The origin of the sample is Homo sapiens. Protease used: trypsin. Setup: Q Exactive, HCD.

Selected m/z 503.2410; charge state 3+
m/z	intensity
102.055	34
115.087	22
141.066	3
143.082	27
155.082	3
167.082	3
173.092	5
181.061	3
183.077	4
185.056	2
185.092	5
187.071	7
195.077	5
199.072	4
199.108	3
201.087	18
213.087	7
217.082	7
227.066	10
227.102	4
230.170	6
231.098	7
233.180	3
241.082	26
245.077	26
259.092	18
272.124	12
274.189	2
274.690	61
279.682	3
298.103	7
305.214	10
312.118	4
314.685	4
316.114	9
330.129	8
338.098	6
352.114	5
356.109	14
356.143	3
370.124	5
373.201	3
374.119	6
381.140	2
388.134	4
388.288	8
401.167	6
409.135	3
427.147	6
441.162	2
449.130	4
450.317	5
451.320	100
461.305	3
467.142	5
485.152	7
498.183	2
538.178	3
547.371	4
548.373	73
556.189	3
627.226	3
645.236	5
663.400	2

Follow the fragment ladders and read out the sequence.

Precursor neutral mass is 1506.701 Da (m/z 503.2410, charge state 3+).

Take water plus a proton (19.018) as the start and read the y series from the C-terminus:
y1 451.320: +432.302 = K(+304.21)
y2 548.373: +97.053 = P
y3 663.400: +115.027 = D
From the last y ion up to MH+: 844.31 = a gap, not read here

b series, reading in from the N-terminus, initial value a proton (1.007):
b2 143.082: +142.075 = tentatively A + A
b3 272.124: +129.042 = E
b4 401.167: +129.043 = E
b6 645.236: +244.069 = a gap that could be D + E, or M(+15.99) + P

Joining the ladders at b 645.236 and y 663.400: 200.08 = a gap that could be A + E

Partial sequence: <142.075>EE<244.069><200.08>DPK(tmtpro).

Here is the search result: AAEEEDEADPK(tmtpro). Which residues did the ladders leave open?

AA accounts for the 142.075 gap (calc. 142.074).
ED accounts for the 244.069 gap (calc. 244.070).
EA accounts for the 200.08 gap (calc. 200.080).
Calculated mass 1506.701 Da; observed 1506.701 Da.

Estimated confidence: 0.99
Peaks accounted for: 451.320 (y1), 548.373 (y2), 274.690 (y2++), 663.400 (y3), 143.082 (b2), 272.124 (b3), 401.167 (b4), 645.236 (b6), 627.226 (b6-H2O), 115.087 (a2), 173.092 (int. AE-CO), 183.077 (int. AE-H2O), 185.092 (int. DP-CO), 187.071 (int. AD), 201.087 (int. AE), 213.087 (int. DP), 217.082 (int. ED-CO), 227.066 (int. ED-H2O), 231.098 (int. EE-CO), 241.082 (int. EE-H2O), 245.077 (int. ED), 259.092 (int. EE), 298.103 (int. DEA-H2O), 312.118 (int. AEE-H2O), 316.114 (int. DEA), 330.129 (int. AEE), 356.109 (int. EED-H2O), 370.124 (int. EEE-H2O), 374.119 (int. EED), 388.134 (int. EEE), 102.055 (immonium E), 305.214 (whole tag)